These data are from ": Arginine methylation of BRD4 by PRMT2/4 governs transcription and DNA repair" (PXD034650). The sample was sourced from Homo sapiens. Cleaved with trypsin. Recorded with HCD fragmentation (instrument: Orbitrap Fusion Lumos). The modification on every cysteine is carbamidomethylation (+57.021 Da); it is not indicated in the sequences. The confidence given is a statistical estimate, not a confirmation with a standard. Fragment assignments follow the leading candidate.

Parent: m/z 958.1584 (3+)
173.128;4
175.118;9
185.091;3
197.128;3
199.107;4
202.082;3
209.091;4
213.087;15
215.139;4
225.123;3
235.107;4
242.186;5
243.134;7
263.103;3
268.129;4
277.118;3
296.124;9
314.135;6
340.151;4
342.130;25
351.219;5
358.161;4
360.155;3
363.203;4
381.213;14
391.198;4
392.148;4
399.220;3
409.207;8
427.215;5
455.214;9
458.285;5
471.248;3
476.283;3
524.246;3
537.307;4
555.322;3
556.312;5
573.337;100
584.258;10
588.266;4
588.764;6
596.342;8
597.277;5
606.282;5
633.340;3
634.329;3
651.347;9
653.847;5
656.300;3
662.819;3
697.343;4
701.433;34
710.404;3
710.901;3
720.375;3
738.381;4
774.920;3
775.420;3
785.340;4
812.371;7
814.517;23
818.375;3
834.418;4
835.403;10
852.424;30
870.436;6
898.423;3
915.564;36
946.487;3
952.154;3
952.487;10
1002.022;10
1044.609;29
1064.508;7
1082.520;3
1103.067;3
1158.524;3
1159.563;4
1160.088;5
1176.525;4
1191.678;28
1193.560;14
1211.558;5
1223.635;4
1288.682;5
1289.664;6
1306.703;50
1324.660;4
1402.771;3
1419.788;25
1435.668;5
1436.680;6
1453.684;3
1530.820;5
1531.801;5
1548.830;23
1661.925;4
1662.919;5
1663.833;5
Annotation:
175.118  y1
476.283  y4
573.337  y5
701.433  y6
351.219  y6^2
814.517  y7
915.564  y8
458.285  y8^2
1044.609  y9
1191.678  y10
596.342  y10^2
1306.703  y11
1419.788  y12
710.404  y12^2
1548.830  y13
774.920  y13^2
1661.925  y14
1002.022  y17^2
1223.635  y21^2
314.135  b3
427.215  b4
870.436  b8
1082.520  b10
1211.558  b11
606.282  b11^2
662.819  b12^2
1453.684  b13
556.312  y5-NH3
1288.682  y11-H2O
1289.664  y11-NH3
1402.771  y12-NH3
1530.820  y13-H2O
1531.801  y13-NH3
209.091  b2-H2O
296.124  b3-H2O
409.207  b4-H2O
537.307  b5-H2O
651.347  b6-H2O
738.381  b7-H2O
852.424  b8-H2O
1064.508  b10-H2O
597.277  b11-H2O^2
1435.668  b13-H2O
199.107  a2
952.154  prec-H2O^3
952.487  prec-NH3^3
185.091  internal-PS
197.128  internal-TL-H2O
202.082  internal-NS
213.087  internal-PD
215.139  internal-TL
225.123  internal-EI-H2O
235.107  internal-DF-CO
242.186  internal-LK
243.134  internal-EI
263.103  internal-DF
277.118  internal-FE
340.151  internal-DEI-H2O
342.130  internal-PDE
358.161  internal-DEI
392.148  internal-DFE
455.214  internal-PDEI
471.248  internal-IEID
584.258  internal-PDEIE
697.343  internal-PDEIEI
710.901  y12^2 iso1
775.420  y13^2 iso1
1436.680  b13-H2O iso1
1662.919  y14 iso1
Ranking:
- EPSLKNSNPDEIEIDFETLKPSTLR, very high
PTMs: none
Formula: C125H202N32O45
Mass error: +1.1 ppm
Intensity explained: 83%
Bonds covered: 16 of 24
Taxon: Homo sapiens
Observed mass: 2871.453 Da